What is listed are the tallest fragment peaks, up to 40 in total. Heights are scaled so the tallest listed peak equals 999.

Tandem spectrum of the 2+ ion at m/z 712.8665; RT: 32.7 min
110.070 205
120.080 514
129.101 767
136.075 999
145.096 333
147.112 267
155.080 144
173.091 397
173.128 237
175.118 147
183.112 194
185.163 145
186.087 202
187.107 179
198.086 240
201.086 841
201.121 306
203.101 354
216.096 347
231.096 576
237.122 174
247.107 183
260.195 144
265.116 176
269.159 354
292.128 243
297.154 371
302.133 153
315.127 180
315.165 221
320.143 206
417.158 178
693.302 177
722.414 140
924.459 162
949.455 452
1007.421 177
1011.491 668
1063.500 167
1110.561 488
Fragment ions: 147.11 y1 +K, 260.20 y2 +L, 924.46 y8, 1011.49 y9 +S, 1110.56 y10 +V, 216.10 b3 +GGT, 315.17 b4 +V, 129.10 y1-H2O, 198.09 b3-H2O, 297.15 b4-H2O, 136.08 immonium Y
Putative peptide: GGTVVSSDLGYELK (99%)
PTMs: none
Molecular formula: C62H101N15O23
Error: -0.7 ppm
Bond coverage: 6 of 13
Precursor neutral mass: 1423.718 Da
Specificity: one end was not made by the enzyme

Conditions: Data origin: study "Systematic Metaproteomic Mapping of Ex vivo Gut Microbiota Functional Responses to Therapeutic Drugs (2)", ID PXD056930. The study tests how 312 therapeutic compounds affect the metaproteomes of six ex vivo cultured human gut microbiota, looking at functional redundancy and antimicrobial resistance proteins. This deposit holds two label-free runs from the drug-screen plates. Sample conditions: organism: human gut metagenome; material: feces (ex vivo cultured gut microbiota). Digest: trypsin. The peptide ions were fragmented by HCD; the mass spectrometer was Orbitrap Exploris 480.